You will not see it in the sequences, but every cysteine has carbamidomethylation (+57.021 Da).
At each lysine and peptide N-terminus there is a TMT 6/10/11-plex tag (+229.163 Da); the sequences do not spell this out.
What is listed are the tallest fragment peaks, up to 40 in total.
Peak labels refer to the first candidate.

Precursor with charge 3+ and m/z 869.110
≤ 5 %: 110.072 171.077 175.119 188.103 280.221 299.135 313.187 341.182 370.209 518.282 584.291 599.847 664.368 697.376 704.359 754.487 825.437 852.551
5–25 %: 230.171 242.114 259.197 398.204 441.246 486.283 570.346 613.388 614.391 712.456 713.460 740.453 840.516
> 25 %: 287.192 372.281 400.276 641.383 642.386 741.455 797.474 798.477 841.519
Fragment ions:
175.119	y1
584.291	y5
697.376	y6
825.437	y7
518.282	b5++
110.072	Imm-H
230.171	intact tag
Candidate: KM[Oxidation]EGDLNEM[Oxidation]EIQLSHANR, probability 90%
Mods: oxidation on M2 and oxidation on M9 | Formula: C102[13C]8H183N29[15N]2O37S2 | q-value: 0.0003 | Observed mass: 2604.308 Da | Residues whose order the peaks leave open: K1-D5, L6-I11, S14-N17

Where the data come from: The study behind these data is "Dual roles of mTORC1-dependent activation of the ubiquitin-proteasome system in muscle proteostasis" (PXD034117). The sample was sourced from Mus musculus. Conditions of this sample: material: skeletal muscle. The peptides result from digestion with trypsin. The mass spectrometer used for acquisition was Q Exactive HF.